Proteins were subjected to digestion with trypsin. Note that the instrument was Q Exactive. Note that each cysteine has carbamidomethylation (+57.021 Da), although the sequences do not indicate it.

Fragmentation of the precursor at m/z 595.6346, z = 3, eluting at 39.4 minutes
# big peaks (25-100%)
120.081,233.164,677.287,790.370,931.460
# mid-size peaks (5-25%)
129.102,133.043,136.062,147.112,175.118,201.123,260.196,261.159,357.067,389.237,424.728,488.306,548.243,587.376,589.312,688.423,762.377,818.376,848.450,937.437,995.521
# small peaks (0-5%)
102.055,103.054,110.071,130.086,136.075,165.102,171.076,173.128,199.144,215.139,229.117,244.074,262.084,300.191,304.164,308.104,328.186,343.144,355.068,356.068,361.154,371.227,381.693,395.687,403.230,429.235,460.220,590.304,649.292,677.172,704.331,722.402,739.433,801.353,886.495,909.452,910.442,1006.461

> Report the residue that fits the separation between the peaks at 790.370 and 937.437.
A gap of 147.067 fits phenylalanine (F), residue mass 147.068.

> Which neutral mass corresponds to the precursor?
1783.882 Da, calculated as (m/z − 1.00728) × 3.

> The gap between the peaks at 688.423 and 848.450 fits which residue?
gap=160.027; residue=cysteine (C) with carbamidomethylation; residue mass=160.031

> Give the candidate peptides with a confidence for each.
FRDEELFCTVVELK (firm)

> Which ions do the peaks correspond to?
102.055	E immonium
120.081	F immonium
129.102	y1-H2O
130.086	y1-NH3
133.043	C(cam) immonium
147.112	y1
173.128	internal-TV-CO
199.144	internal-VV
201.123	internal-TV
229.117	internal-VE
233.164	internal-LF-CO
244.074	internal-CT-H2O
260.196	y2
261.159	internal-LF
262.084	internal-CT
300.191	internal-TVV
308.104	internal-FC
328.186	internal-VVE
343.144	internal-CTV-H2O
361.154	internal-CTV
371.227	y3-H2O
389.237	y3
395.687	b6^2
424.728	y7^2
429.235	internal-TVVE
460.220	b7-H2O^2
488.306	y4
548.243	b4
587.376	y5
649.292	b10^2
677.287	b5
688.423	y6
762.377	a6
790.370	b6
848.450	y7
937.437	b7
995.521	y8

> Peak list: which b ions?
b4, b5, b6, b7 and b10.